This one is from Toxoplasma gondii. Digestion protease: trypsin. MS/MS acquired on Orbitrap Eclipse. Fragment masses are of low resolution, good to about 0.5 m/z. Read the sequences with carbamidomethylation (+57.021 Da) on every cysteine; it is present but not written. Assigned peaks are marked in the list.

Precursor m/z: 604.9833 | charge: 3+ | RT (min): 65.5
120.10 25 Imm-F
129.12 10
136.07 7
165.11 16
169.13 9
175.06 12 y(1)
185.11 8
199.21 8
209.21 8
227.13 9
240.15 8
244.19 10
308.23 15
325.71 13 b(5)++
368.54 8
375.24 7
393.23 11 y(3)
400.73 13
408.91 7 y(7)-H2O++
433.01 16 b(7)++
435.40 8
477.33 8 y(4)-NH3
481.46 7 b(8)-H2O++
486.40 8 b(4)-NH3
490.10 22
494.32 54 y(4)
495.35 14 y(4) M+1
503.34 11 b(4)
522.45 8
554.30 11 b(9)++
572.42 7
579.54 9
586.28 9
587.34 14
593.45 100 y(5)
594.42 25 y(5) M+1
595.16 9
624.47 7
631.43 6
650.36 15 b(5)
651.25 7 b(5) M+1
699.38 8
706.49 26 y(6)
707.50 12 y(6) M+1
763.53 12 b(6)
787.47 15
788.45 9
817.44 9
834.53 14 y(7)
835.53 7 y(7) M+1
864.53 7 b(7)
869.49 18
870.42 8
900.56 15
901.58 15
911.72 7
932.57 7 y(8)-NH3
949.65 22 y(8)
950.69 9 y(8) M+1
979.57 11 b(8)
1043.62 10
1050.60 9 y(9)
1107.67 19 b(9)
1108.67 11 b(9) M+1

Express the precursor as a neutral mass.
1811.928 Da, the result of (m/z minus 1.00728) times 3.

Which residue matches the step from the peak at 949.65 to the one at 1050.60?
Between the peaks lies a gap of 100.95, matching threonine (T), for which the residue mass is 101.05.

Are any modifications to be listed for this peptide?
The answer is yes: oxidation on M2 and oxidation on M5.

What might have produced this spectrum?
1) KM[+15.9949]VQM[+15.9949]LTDQIVTAFR [secure, 99%]

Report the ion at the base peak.
The signal at m/z 593.45 corresponds to y(5), namely the last 5 residues (VTAFR), charge 1+.

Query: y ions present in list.
y1, y3, y4, y5, y6, y7, y8 and y9.

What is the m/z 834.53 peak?
m/z 834.53 is due to y(7), that is, the last 7 residues (QIVTAFR), charge 1+.